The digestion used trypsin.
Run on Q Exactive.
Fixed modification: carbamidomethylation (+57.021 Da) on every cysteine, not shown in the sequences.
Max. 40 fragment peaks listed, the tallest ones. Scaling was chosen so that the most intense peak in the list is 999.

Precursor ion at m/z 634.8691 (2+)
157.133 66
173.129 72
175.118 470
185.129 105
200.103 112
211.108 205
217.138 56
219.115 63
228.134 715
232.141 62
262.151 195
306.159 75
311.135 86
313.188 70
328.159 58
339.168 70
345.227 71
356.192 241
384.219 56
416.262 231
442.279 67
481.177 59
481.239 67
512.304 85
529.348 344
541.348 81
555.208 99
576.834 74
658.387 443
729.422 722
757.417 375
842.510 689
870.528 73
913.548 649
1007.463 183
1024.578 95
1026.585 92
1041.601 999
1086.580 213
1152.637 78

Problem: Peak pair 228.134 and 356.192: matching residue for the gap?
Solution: They sit 128.058 apart, and that matches glutamine (Q) (residue mass 128.059).

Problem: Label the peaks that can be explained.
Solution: 175.118: y1 +R, 345.227: y3 +VA, 416.262: y4 +A, 529.348: y5 +L, 658.387: y6 +E, 729.422: y7 +A, 842.510: y8 +L, 913.548: y9 +A, 1041.601: y10 +Q, 228.134: b2 +VQ, 356.192: b3 +Q, 1024.578: y10-NH3, 512.304: y10-H2O++, 1152.637: y11-NH3, 211.108: b2-NH3, 339.168: b3-NH3, 157.133: int(AL-CO), 185.129: int(AL), 200.103: int(QA), 313.188: int(QAL), 328.159: int(QQA)

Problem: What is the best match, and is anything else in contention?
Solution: VQQALAELAVAR [0.99]

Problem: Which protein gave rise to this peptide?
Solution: Band 7 domain-containing protein (PA1791, Q9I2V1), residues 268 to 279.